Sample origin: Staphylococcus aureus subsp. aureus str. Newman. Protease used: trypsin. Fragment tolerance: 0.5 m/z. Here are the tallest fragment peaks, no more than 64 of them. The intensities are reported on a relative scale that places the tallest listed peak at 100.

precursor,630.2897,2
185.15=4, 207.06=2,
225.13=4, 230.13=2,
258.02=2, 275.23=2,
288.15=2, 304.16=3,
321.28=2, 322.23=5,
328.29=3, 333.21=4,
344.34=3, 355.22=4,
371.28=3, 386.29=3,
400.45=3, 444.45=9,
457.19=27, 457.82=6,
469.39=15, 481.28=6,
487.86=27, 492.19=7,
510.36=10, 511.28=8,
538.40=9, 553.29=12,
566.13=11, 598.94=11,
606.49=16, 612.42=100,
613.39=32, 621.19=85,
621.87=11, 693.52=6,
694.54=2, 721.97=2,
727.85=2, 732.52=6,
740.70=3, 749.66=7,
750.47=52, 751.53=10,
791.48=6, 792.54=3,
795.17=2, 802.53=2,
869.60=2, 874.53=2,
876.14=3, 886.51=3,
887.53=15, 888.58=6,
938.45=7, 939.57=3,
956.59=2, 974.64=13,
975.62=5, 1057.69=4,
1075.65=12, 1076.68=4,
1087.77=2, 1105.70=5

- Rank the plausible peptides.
  * GPMSHGSHFHR[+10.0083], secure

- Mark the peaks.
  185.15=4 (y1), 207.06=2 (unassigned),
225.13=4 (unassigned), 230.13=2 (unassigned),
258.02=2 (unassigned), 275.23=2 (unassigned),
288.15=2 (unassigned), 304.16=3 (unassigned),
321.28=2 (unassigned), 322.23=5 (y2),
328.29=3 (unassigned), 333.21=4 (unassigned),
344.34=3 (unassigned), 355.22=4 (b4-H2O),
371.28=3 (unassigned), 386.29=3 (unassigned),
400.45=3 (unassigned), 444.45=9 (y7 2+),
457.19=27 (unassigned), 457.82=6 (unassigned),
469.39=15 (y3), 481.28=6 (unassigned),
487.86=27 (y8 2+), 492.19=7 (unassigned),
510.36=10 (b5), 511.28=8 (unassigned),
538.40=9 (b10 2+), 553.29=12 (y9 2+),
566.13=11 (unassigned), 598.94=11 (unassigned),
606.49=16 (y4), 612.42=100 (unassigned),
613.39=32 (unassigned), 621.19=85 (p-H2O 2+),
621.87=11 (unassigned), 693.52=6 (y5),
694.54=2 (y5 13C), 721.97=2 (unassigned),
727.85=2 (unassigned), 732.52=6 (y6-H2O),
740.70=3 (unassigned), 749.66=7 (unassigned),
750.47=52 (y6), 751.53=10 (y6 13C),
791.48=6 (b8), 792.54=3 (b8 13C),
795.17=2 (unassigned), 802.53=2 (unassigned),
869.60=2 (unassigned), 874.53=2 (unassigned),
876.14=3 (unassigned), 886.51=3 (unassigned),
887.53=15 (y7), 888.58=6 (y7 13C),
938.45=7 (b9), 939.57=3 (b9 13C),
956.59=2 (y8-H2O), 974.64=13 (y8),
975.62=5 (y8 13C), 1057.69=4 (b10-H2O),
1075.65=12 (b10), 1076.68=4 (b10 13C),
1087.77=2 (unassigned), 1105.70=5 (y9)

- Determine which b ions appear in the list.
  b5, b8, b9 and b10.

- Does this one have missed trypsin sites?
  Missed sites: 0.